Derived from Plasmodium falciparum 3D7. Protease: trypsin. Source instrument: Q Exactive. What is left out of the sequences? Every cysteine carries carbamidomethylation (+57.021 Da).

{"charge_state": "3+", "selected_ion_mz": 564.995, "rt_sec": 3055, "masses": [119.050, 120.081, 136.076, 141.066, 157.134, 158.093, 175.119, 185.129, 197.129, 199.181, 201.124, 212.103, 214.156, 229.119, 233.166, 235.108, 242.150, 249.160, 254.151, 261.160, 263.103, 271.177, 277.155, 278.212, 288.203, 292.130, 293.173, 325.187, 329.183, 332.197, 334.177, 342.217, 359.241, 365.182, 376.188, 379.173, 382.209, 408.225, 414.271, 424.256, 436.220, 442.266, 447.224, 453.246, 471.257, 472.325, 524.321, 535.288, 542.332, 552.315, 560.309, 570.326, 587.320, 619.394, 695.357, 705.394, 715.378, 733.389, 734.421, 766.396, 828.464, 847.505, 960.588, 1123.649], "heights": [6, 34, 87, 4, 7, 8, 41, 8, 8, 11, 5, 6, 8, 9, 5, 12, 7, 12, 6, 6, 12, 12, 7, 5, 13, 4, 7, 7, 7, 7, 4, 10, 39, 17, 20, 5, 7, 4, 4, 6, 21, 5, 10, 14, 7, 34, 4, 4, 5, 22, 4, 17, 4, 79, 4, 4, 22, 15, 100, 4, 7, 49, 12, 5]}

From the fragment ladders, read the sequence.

Given a precursor m/z of 564.995 and a charge of 3+, the neutral mass equals 1691.963 Da.

y series from the C-terminal end, starting value H2O + H+ (19.018):
y1 175.119: +156.101 = R
y2 288.203: +113.084 = L/I
y3 359.241: +71.038 = A
y4 472.325: +113.084 = L/I
y5 619.394: +147.069 = F
y6 734.421: +115.027 = D
y7 847.505: +113.084 = L/I
y8 960.588: +113.083 = L/I
y9 1123.649: +163.061 = Y
What is left from the last y ion to MH+: 569.32 = an unassigned stretch

Start at 1.007 (a proton) and follow the b series from the N-terminus:
b2 242.150: +241.143 = maybe L/I + Q; order not shown
b? 471.257: +229.107 = maybe Q + T; order not shown
b? 570.326: +99.069 = V
b? 733.389: +163.063 = Y

From these steps alone: {241.143}{229.107}VYLLDFLALR. Any L could be I.

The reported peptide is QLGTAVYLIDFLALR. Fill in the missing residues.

- QL: calculated 241.143, observed 241.143
- GTA: calculated 229.106, observed 229.107
Its calculated mass is 1691.961 Da, and the precursor gives 1691.963.

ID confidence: 0.99
Ion assignments: y_1 +R (175.119), y_2 +L (288.203), y_3 +A (359.241), y_4 +L (472.325), y_5 +F (619.394), y_6 +D (734.421), y_7 +I (847.505), y_7++ (424.256), y_8 +L (960.588), y_9 +Y (1123.649), b_2 +QL (242.150), b_5 +GTA (471.257), b_6 +V (570.326), b_7 +Y (733.389), y_1-NH3 (158.093), y_3-NH3 (342.217), b_4-H2O (382.209), b_5-H2O (453.246), b_6-H2O (552.315), b_7-H2O (715.378), b_8-H2O (828.464), a_2 (214.156), a_3 (271.177), a_6 (542.332), a_7 (705.394), int. LA-CO (157.134), int. LA (185.129), int. ID-CO (201.124), int. ID (229.119), int. FL-CO (233.166), int. DF-CO (235.108), int. YL-CO (249.160), int. FL (261.160), int. DF (263.103), int. YL (277.155), int. GTAV (329.183), int. FLA (332.197), int. AVY (334.177), int. IDF (376.188), int. DFLA (447.224), F immonium (120.081), Y immonium (136.076)